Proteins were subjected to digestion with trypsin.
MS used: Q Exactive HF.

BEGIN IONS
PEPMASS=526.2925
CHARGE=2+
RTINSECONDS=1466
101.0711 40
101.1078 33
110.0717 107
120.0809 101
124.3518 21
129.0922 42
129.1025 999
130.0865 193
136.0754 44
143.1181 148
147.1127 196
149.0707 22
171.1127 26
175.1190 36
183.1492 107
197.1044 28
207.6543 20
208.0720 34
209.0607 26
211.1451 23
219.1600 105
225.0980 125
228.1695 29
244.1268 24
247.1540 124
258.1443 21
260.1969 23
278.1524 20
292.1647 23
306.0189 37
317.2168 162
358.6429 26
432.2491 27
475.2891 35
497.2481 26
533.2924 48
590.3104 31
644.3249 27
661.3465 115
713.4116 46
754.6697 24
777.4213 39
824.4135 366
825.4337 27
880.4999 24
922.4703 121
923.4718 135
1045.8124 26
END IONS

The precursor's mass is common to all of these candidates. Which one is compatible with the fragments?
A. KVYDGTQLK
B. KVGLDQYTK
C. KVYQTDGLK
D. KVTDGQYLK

Select C (KVYQTDGLK). b and y ion matches: 6 for A, 4 for B, 9 for C and 5 for D.

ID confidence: very strong
Peaks accounted for: imm(Q) at 101.07, a_1 at 101.11, y_1-H2O at 129.10, y_1-NH3 at 130.09, imm(Y) at 136.08, y_1 at 147.11, b_2-NH3 at 211.15, b_2 at 228.17, y_5-H2O++ at 258.14, y_2 at 260.20, y_3 at 317.22, y_4 at 432.25, y_5 at 533.29, y_6-NH3 at 644.32, y_6 at 661.35, y_7 at 824.41, y_8 at 923.47